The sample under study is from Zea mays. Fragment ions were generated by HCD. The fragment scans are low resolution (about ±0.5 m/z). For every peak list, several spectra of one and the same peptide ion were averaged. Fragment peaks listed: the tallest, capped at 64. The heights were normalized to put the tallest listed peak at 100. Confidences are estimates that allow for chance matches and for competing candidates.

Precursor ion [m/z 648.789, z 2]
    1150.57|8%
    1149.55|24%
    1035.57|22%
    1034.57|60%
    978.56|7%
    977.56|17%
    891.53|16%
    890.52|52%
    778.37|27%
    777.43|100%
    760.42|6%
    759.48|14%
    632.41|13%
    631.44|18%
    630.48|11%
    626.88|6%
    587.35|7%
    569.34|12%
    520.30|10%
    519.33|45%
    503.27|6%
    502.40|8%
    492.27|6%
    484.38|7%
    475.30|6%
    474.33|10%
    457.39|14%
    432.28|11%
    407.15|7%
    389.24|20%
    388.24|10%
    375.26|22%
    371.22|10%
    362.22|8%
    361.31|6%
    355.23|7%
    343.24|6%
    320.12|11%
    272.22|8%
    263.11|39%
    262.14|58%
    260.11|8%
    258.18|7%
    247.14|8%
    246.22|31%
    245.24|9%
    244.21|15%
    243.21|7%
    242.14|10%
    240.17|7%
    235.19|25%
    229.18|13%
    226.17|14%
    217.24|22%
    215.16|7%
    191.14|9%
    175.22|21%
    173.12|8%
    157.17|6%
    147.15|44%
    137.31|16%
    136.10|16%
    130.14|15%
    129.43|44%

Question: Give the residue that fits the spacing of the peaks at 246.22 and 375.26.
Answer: Between the peaks lies a gap of 129.04, matching glutamate (E), for which the residue mass is 129.04.

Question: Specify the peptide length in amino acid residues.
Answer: Residue count: 12.

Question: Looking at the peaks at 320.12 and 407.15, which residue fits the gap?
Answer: For a gap of 87.03, the match is serine (S), with residue mass 87.03.

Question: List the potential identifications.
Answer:
1) FDGSLEESGEAR, 0.99

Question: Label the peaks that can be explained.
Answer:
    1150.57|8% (y11 M+1)
    1149.55|24% (y11)
    1035.57|22% (y10 M+1)
    1034.57|60% (y10)
    978.56|7% (y9 M+1)
    977.56|17% (y9)
    891.53|16% (y8 M+1)
    890.52|52% (y8)
    778.37|27% (unknown)
    777.43|100% (y7)
    760.42|6% (unknown)
    759.48|14% (y7-H2O)
    632.41|13% (unknown)
    631.44|18% (b6-H2O)
    630.48|11% (unknown)
    626.88|6% (unknown)
    587.35|7% (unknown)
    569.34|12% (unknown)
    520.30|10% (b5)
    519.33|45% (y5)
    503.27|6% (unknown)
    502.40|8% (b5-H2O or y5-NH3)
    492.27|6% (a5)
    484.38|7% (unknown)
    475.30|6% (unknown)
    474.33|10% (unknown)
    457.39|14% (unknown)
    432.28|11% (y4)
    407.15|7% (b4)
    389.24|20% (b4-H2O)
    388.24|10% (unknown)
    375.26|22% (y3)
    371.22|10% (unknown)
    362.22|8% (unknown)
    361.31|6% (unknown)
    355.23|7% (unknown)
    343.24|6% (unknown)
    320.12|11% (b3)
    272.22|8% (unknown)
    263.11|39% (unknown)
    262.14|58% (unknown)
    260.11|8% (unknown)
    258.18|7% (unknown)
    247.14|8% (unknown)
    246.22|31% (y2)
    245.24|9% (unknown)
    244.21|15% (unknown)
    243.21|7% (unknown)
    242.14|10% (unknown)
    240.17|7% (unknown)
    235.19|25% (a2)
    229.18|13% (y2-NH3)
    226.17|14% (unknown)
    217.24|22% (unknown)
    215.16|7% (unknown)
    191.14|9% (unknown)
    175.22|21% (y1)
    173.12|8% (unknown)
    157.17|6% (y1-H2O)
    147.15|44% (unknown)
    137.31|16% (unknown)
    136.10|16% (unknown)
    130.14|15% (unknown)
    129.43|44% (unknown)